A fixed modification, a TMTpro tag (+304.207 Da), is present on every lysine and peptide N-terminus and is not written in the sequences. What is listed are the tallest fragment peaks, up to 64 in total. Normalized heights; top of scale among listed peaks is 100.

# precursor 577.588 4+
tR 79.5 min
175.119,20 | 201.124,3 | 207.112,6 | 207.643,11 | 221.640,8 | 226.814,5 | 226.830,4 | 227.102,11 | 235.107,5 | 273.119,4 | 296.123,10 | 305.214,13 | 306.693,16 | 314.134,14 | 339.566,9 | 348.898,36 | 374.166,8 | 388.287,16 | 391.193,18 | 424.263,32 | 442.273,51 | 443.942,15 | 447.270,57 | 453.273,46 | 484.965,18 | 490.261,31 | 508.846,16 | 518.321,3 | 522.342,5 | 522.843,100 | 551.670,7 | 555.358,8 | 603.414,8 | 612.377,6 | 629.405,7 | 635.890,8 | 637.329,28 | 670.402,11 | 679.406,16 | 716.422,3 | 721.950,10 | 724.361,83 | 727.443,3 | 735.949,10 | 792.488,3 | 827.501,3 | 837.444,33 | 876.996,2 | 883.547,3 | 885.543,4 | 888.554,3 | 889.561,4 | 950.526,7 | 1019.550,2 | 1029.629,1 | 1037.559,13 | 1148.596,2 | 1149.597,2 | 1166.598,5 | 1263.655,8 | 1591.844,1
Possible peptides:
1. HLGKPESLLSFVTDR (secure)
Monoisotopic mass: 2306.3244 Da
Bond coverage: 13 of 14
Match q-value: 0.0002
Precursor neutral mass: 2306.323 Da
Identified fragments:
ion	m/z
y1+ +R	175.119
y3+ +TD	391.193
y4+ +V	490.261
y5+ +F	637.329
y6+ +S	724.361
y7+ +L	837.444
y8+ +L	950.526
y9+ +S	1037.559
y10+ +E	1166.598
y11+ +P	1263.655
y13++ +GK	876.996
b1+ +H	442.273
b1++	221.640
b2+ +L	555.358
b3+ +G	612.377
b3++	306.693
b4++ +K	522.843
b4+++	348.898
b6++ +PE	635.890
b6+++	424.263
b7++ +S	679.406
b7+++	453.273
b8++ +L	735.949
b9++ +L	792.488
y2-NH3+	273.119
y3-NH3+	374.166
y9-H2O+	1019.550
y10-H2O+	1148.596
b7-H2O++	670.402
internal SL	201.124
internal SF-CO	207.112
internal PE	227.102
internal SF	235.107
internal PES-H2O	296.123
internal PES	314.134
internal LGK	603.414
internal GKPE	716.422
tag ion	305.214
y10-H2O+ 13C	1149.597

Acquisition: Species: Bdellovibrio bacteriovorus HD100. Digested with trypsin. Instrument for these spectra: Orbitrap Fusion Lumos.